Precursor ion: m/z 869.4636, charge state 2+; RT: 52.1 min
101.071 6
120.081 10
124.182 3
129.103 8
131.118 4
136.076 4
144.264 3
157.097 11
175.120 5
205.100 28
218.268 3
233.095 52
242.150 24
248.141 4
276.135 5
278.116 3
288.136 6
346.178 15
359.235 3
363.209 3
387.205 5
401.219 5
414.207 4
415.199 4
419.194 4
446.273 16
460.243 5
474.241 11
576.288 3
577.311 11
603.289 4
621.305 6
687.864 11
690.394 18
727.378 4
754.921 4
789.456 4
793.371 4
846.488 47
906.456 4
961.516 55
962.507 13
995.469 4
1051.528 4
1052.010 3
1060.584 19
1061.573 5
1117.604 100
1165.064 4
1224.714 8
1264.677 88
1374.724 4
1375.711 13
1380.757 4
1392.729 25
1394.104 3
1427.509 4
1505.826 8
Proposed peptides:
1. TMIQFGVDGVLMSLAR - 90%
Mods: none
Bonds covered: 13 of 15
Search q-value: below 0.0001
From protein: Transcriptional regulator, LacI family (Celly_0704, F0RBS2)
Position in protein: 115-130
Ion assignments: 175.120 -> y1 +R; 359.235 -> y3 +LA; 446.273 -> y4 +S; 577.311 -> y5 +M; 690.394 -> y6 +L; 789.456 -> y7 +V; 846.488 -> y8 +G; 961.516 -> y9 +D; 1060.584 -> y10 +V; 1117.604 -> y11 +G; 1264.677 -> y12 +F; 1392.729 -> y13 +Q; 1505.826 -> y14 +I; 233.095 -> b2 +TM; 346.178 -> b3 +I; 474.241 -> b4 +Q; 621.305 -> b5 +F; 1374.724 -> y13-H2O; 1375.711 -> y13-NH3; 687.864 -> y13-H2O^2; 603.289 -> b5-H2O; 205.100 -> a2; 129.103 -> internal-GV-CO; 157.097 -> internal-GV; 242.150 -> internal-IQ; 248.141 -> internal-QF-CO; 276.135 -> internal-QF; 401.219 -> internal-GVLM; 419.194 -> internal-FGVD; 101.071 -> Q immonium; 120.081 -> F immonium

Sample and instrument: Organisms in this study: Cellulophaga lytica and Pseudosulfitobacter pseudonitzschiae. Sample conditions: material: cells from agar colonies; medium: RMAR agar (1.2% agar). The sample was digested using trypsin. Recorded with HCD fragmentation (instrument: Orbitrap Exploris 480).